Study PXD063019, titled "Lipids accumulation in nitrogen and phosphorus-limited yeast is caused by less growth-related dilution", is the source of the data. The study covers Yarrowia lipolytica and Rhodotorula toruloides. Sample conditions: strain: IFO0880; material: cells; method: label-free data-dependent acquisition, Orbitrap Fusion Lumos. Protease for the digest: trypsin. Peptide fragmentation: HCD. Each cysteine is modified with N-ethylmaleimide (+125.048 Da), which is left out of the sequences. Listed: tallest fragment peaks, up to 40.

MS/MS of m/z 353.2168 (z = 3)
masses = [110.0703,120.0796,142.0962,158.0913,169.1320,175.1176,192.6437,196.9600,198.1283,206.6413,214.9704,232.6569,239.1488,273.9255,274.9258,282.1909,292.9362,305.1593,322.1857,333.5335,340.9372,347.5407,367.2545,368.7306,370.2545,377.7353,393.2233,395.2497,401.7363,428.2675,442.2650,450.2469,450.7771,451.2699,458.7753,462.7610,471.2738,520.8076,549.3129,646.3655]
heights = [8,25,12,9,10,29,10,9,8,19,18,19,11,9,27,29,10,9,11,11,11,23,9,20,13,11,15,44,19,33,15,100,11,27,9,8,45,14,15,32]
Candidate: VRRPVGAFR (0.99)
Monoisotopic mass: 1056.6305 Da
Precursor mass error: -1.8 ppm
Explained intensity: 59%
Bonds covered: 7 of 8
Neutral mass: 1056.629 Da
Peak labels: 120.08 b2-NH3(2+), 158.09 y1-NH3, 175.12 y1, 198.13 b3-NH3(2+), 206.64 b3(2+), 239.15 b2-NH3, 305.16 y2-NH3, 322.19 y2, 347.54 precursor-NH3(3+), 368.73 b7(2+), 393.22 y3, 395.25 b3-NH3, 401.74 y7(2+), 442.27 b8(2+), 450.25 y4, 471.27 y8-NH3(2+), 549.31 y5, 646.37 y6